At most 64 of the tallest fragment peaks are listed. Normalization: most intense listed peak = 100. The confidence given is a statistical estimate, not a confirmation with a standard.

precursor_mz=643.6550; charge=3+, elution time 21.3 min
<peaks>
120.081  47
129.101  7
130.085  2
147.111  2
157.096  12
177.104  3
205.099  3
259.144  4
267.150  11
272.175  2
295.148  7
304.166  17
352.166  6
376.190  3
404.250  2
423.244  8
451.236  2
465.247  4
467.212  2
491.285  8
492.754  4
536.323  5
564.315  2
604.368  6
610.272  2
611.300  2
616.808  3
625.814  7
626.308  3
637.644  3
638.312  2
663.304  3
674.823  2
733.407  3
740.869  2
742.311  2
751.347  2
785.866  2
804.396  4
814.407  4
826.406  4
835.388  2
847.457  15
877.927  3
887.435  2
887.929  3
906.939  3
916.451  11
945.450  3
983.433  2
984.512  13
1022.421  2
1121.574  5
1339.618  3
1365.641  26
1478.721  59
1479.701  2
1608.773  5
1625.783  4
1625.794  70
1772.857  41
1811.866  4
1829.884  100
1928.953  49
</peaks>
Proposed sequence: VGFFLDEHHNEISGSLK 99%
Modified residues: none
Formula: C87H129N23O27
Monoisotopic mass: 1927.9428 Da
Mass error: +0.2 ppm
Matched intensity: 86%
Bond coverage: 15 of 16
Peak annotations: 120.081 -> imm(F) | 129.101 -> a2 | 130.085 -> y1-NH3 | 147.111 -> y1 | 157.096 -> b2 | 177.104 -> int GF-CO | 205.099 -> int GF | 304.166 -> b3 | 352.166 -> int GFF | 376.190 -> int FLD | 404.250 -> y4 | 451.236 -> b4 | 465.247 -> int GFFL | 491.285 -> y5 | 492.754 -> y9^2+ | 536.323 -> a5 | 564.315 -> b5 | 604.368 -> y6 | 616.808 -> y11-H2O^2+ | 625.814 -> y11^2+ | 637.644 -> parent-H2O^3+ | 663.304 -> b11^2+ | 674.823 -> y12-NH3^2+ | 733.407 -> y7 | 804.396 -> y14-H2O^2+ | 835.388 -> b15^2+ | 847.457 -> y8 | 877.927 -> y15-H2O^2+ | 906.939 -> y16-NH3^2+ | 945.450 -> b8 | 984.512 -> y9 | 1121.574 -> y10 | 1365.641 -> y12 | 1478.721 -> y13 | 1608.773 -> y14-NH3 | 1625.794 -> y14 | 1772.857 -> y15 | 1811.866 -> y16-H2O | 1829.884 -> y16 | 1928.953 -> parent

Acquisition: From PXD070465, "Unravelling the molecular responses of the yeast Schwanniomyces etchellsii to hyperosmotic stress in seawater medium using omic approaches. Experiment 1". Conditions of this sample: organism: Schwanniomyces etchellsii; strain: CECT 11406; material: yeast cells. Cleaved with trypsin. The instrument used was TripleTOF 6600+.